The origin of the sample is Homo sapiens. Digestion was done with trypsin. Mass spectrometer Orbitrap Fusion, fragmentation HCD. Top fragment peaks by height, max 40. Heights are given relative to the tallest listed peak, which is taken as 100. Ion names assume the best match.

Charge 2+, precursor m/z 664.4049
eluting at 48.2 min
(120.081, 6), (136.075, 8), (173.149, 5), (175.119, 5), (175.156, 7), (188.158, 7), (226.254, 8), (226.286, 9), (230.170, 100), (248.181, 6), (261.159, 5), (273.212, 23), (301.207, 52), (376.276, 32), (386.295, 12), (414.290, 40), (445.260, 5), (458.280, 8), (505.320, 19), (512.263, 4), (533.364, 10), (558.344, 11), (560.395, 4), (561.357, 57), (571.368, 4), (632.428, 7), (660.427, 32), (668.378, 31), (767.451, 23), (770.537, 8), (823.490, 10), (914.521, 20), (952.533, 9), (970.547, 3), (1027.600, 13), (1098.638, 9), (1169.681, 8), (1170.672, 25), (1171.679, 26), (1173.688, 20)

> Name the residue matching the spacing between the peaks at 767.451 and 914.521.
It works out to 147.070, which fits phenylalanine (F) (residue mass 147.068).

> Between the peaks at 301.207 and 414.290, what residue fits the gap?
The peaks are 113.083 apart, matching leucine or isoleucine (L/I) with residue mass 113.084.

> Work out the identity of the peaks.
376.276 [y1], 505.320 [y2], 668.378 [y3], 767.451 [y4], 914.521 [y5], 1027.600 [y6], 301.207 [b1], 414.290 [b2], 561.357 [b3], 660.427 [b4], 823.490 [b5], 952.533 [b6], 273.212 [a1], 386.295 [a2], 533.364 [a3], 632.428 [a4], 261.159 [LF internal], 120.081 [imm F], 136.075 [imm Y], 230.170 [cleaved tag]

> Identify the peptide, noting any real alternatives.
(tmt)-ALFVYEK(tmt)
How sure: 99%